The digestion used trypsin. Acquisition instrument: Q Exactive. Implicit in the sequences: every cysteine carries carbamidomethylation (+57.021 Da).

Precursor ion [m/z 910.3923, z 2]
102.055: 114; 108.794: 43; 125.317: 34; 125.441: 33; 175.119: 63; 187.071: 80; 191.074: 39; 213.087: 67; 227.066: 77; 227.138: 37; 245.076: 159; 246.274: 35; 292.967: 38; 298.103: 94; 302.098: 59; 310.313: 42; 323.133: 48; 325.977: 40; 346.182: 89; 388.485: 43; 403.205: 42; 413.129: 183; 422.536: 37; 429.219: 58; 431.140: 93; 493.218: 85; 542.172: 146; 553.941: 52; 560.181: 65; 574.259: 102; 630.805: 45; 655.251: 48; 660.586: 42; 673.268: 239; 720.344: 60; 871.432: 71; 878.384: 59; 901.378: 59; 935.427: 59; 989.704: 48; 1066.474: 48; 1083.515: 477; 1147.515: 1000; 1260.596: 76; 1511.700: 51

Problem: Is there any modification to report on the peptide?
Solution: Yes, it bears oxidation on M13.

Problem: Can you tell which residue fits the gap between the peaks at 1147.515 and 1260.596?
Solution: With a residue mass of 113.084, leucine or isoleucine (L/I) matches the gap of 113.081.

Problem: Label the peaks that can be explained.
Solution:
  175.119 y(1)+
  346.182 y(3)+
  493.218 y(4)+
  720.344 y(6)+
  935.427 y(8)+
  1147.515 y(10)+
  574.259 y(10)++
  1260.596 y(11)+
  630.805 y(11)++
  187.071 b(2)+
  431.140 b(4)+
  560.181 b(5)+
  673.268 b(6)+
  429.219 y(4)-CH4SO+
  871.432 y(8)-CH4SO+
  1083.515 y(10)-CH4SO+
  298.103 b(3)-H2O+
  413.129 b(4)-H2O+
  542.172 b(5)-H2O+
  655.251 b(6)-H2O+
  102.055 a(1)+
  901.378 precursor-H2O++
  213.087 int(PD)
  227.066 int(ED-H2O)
  245.076 int(ED)
  302.098 int(GED)

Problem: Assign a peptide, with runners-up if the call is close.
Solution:
* EGEDELPDNTQVM(ox)GNR: near certain, 99%

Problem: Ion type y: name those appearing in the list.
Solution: y1, y3, y4, y6, y8, y10 and y11.

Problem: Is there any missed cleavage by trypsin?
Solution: It has none.

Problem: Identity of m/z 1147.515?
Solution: The ion observed at m/z 1147.515 is y(10)+. It represents the last 10 residues (PDNTQVMGNR), charge 1+.